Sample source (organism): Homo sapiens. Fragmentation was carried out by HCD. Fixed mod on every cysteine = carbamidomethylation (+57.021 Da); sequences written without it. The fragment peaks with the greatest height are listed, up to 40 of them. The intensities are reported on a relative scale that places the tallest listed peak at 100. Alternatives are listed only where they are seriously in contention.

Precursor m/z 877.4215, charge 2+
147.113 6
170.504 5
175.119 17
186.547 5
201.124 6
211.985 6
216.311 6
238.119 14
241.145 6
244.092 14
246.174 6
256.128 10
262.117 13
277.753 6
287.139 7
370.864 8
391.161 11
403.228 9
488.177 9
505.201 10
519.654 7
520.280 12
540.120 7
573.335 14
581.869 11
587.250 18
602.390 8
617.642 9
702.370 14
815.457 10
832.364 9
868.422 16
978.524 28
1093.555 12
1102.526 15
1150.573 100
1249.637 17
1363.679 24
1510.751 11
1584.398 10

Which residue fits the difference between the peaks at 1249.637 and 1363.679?
Measured gap 114.042 versus residue mass 114.043: a match to asparagine (N).

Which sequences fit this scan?
1) QDFNVGDYIEAVLDR (0.99)

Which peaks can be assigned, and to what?
175.119 y1, 244.092 b2, 262.117 int(FN), 391.161 b3, 403.228 y3, 488.177 b4-NH3, 505.201 b4, 573.335 y5, 587.250 b5-NH3, 702.370 y6, 815.457 y7, 868.422 p-H2O++, 978.524 y8, 1093.555 y9, 1150.573 y10, 1249.637 y11, 1363.679 y12, 1510.751 y13

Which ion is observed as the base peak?
m/z 1150.573: y10, the last 10 residues (GDYIEAVLDR), charge 1+.

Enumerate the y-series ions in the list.
y1, y3, y5, y6, y7, y8, y9, y10, y11, y12 and y13.

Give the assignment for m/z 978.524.
At m/z 978.524: y8, corresponding to the last 8 residues (YIEAVLDR), charge 1+.

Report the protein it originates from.
Glycogen phosphorylase, brain form (PYGB, P11216), residues 256 to 270.